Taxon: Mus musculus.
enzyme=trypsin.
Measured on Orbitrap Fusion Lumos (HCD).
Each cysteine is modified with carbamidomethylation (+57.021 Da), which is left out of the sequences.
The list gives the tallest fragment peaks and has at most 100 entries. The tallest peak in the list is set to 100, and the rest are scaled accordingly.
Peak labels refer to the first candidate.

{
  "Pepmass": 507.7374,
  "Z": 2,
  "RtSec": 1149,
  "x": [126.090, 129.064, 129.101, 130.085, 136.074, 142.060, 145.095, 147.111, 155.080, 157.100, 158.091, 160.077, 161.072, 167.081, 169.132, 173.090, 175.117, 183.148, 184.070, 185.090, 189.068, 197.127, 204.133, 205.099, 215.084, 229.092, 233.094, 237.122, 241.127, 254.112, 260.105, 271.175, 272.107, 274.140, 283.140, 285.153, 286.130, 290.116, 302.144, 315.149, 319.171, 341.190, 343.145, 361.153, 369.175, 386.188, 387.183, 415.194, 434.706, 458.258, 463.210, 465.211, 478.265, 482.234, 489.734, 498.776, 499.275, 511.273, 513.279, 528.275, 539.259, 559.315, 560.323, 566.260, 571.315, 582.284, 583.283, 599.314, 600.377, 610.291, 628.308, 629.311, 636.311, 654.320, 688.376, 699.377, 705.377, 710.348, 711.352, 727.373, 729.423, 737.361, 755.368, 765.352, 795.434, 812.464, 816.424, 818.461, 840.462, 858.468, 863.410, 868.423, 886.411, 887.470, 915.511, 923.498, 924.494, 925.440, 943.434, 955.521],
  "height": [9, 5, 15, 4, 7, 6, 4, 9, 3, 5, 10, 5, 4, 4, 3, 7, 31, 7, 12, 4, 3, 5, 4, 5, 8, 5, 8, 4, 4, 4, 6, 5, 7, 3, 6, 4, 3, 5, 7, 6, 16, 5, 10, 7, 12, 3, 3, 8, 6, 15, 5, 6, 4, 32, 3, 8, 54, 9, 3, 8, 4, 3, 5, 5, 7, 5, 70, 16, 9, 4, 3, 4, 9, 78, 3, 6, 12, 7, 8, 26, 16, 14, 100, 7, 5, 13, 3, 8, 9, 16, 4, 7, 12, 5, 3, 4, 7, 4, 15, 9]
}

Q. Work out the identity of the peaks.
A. 129.06 -> b2; 136.07 -> imm(Y); 145.10 -> TA-CO internal; 155.08 -> TA-H2O internal; 158.09 -> y1-NH3; 161.07 -> GM-CO internal; 173.09 -> TA internal; 175.12 -> y1; 189.07 -> GM internal; 205.10 -> MT-CO internal; 215.08 -> MT-H2O internal; 233.09 -> MT internal; 260.11 -> b3; 272.11 -> GMT-H2O internal; 274.14 -> TAT internal; 283.14 -> y5-H2O²⁺; 290.12 -> GMT internal; 302.14 -> y3-NH3; 319.17 -> y3; 343.15 -> b4-H2O; 361.15 -> b4; 369.18 -> y7-H2O²⁺; 434.71 -> y8-H2O²⁺; 463.21 -> y9-H2O²⁺; 465.21 -> y4-NH3; 482.23 -> y4; 566.26 -> y5-NH3; 583.28 -> y5; 636.31 -> y6-H2O; 654.32 -> y6; 737.36 -> y7-H2O; 755.37 -> y7; 886.41 -> y8; 943.43 -> y9

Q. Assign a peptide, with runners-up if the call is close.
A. AGMTATYGSR (prob. 99%)

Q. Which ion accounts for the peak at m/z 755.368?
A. It is y7 at m/z 755.368: the last 7 residues (TATYGSR), charge 1+.

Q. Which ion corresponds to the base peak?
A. The ion y7 gives the peak at m/z 755.368; it corresponds to the last 7 residues (TATYGSR), charge 1+.